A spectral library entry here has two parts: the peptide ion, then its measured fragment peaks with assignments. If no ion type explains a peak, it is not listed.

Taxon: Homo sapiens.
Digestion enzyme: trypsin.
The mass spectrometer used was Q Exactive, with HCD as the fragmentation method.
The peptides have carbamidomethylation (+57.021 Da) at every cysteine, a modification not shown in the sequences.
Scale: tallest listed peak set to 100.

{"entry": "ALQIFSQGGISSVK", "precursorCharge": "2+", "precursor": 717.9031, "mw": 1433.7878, "x": [101.071,120.080,129.102,130.086,143.118,147.113,157.133,159.112,171.112,173.128,183.112,185.127,187.106,201.123,207.112,214.154,228.134,235.107,242.149,243.108,313.186,333.212,420.243,426.267,616.833,647.373,758.395,775.422,862.460,1009.527,1122.615], "rel_int": [79,100,30,18,13,31,69,11,14,18,12,68,15,18,18,28,17,21,36,11,98,16,28,14,17,41,13,13,72,93,32], "label": ["immonium Q","immonium F","y1-H2O","y1-NH3","int. GI-CO","y1","a2","int. SV-CO","int. GI","int. IS-CO","int. IS-H2O","b2","int. SV","int. IS","int. FS-CO","int. LQ-CO","int. GGI","int. FS","int. LQ","int. QGG","b3","y3","y4","b4","y12-H2O++","y7","y8-NH3","y8","y9","y10","y11"]}
Probability correct: 0.99

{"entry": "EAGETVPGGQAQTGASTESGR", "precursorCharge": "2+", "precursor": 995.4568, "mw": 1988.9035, "x": [175.119,201.086,258.108,270.107,288.118,319.172,387.153,470.189,569.256,636.301,702.327,751.866,764.351,865.398,993.453,1064.493,1306.610,1386.630,1403.649,1603.775], "rel_int": [4,4,4,6,4,4,4,7,5,4,21,3,7,5,4,5,8,7,100,4], "label": ["y1","b2","b3","int. GET-H2O","int. GET","y3","b4","b5-H2O","b6-H2O","y6","y15++","y16++","y8","y9","y10","y11","y14","y15-NH3","y15","y17"]}
Probability correct: 0.99

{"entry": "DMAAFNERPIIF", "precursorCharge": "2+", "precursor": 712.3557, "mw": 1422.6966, "x": [120.081,166.086,219.079,247.074,279.169,290.149,318.109,547.260,888.495,1035.553,1106.592,1177.618], "rel_int": [100,19,71,72,18,18,52,19,34,45,31,22], "label": ["immonium F","y1","a2","b2","y2","int. AAF","b3","int. FNER","y7","y8","y9","y10"]}
Probability correct: 0.99

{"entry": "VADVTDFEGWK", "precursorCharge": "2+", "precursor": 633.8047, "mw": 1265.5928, "x": [120.081,129.102,130.086,143.117,147.112,159.091,171.112,173.128,187.071,187.107,201.123,215.103,217.081,249.124,258.145,277.118,286.139,333.192,390.213,519.252,666.323,781.351,882.396,981.468,1096.488,1167.532], "rel_int": [61,26,12,100,30,27,70,15,10,48,24,18,9,9,10,13,83,20,49,25,41,34,92,23,52,30], "label": ["immonium F","y1-H2O","y1-NH3","a2","y1","immonium W","b2","int. VT-CO","int. AD","int. DV-CO","int. VT","int. DV","int. TD","int. FE-CO","a3","int. FE","b3","y2","y3","y4","y5","y6","y7","y8","y9","y10"]}
Probability correct: 0.99

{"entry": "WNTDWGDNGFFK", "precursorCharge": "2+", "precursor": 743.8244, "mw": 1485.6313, "x": [120.080,129.102,130.086,147.112,159.091,284.102,294.180,301.126,498.273,500.177,612.311,784.358,970.427,1186.495], "rel_int": [65,30,18,27,100,38,21,9,8,8,19,35,15,11], "label": ["immonium F","y1-H2O","y1-NH3","y1","immonium W","b2-NH3","y2","b2","y4","b4-NH3","y5","y7","y8","y10"]}
Probability correct: 0.99